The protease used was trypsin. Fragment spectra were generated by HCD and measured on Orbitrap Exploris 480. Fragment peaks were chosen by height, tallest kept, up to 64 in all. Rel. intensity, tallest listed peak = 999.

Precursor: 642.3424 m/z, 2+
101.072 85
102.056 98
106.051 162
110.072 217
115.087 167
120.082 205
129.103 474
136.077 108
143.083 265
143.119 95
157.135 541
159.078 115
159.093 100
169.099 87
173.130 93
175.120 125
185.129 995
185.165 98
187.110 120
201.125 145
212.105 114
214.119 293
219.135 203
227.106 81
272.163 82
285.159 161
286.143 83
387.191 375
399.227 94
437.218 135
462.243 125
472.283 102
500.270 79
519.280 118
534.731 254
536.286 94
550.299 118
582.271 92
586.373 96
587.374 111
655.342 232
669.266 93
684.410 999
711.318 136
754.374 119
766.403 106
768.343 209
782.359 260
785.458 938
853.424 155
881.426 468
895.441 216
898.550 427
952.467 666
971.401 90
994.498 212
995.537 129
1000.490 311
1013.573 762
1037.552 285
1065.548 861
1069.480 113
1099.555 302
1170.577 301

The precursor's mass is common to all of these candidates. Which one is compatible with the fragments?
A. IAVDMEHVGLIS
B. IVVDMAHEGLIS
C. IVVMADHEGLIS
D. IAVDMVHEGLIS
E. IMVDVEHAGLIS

D

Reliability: 99%
Assigned peaks: 102.056: imm(E); 106.051: y1; 110.072: imm(H); 157.135: a2; 185.129: b2; 201.125: y2-H2O; 219.135: y2; 286.143: internal AVD; 399.227: b4; 437.218: internal HEGL; 500.270: y5-H2O; 655.342: y6; 766.403: b7; 895.441: b8; 952.467: b9; 1000.490: y9; 1037.552: a10; 1065.548: b10; 1099.555: y10; 1170.577: y11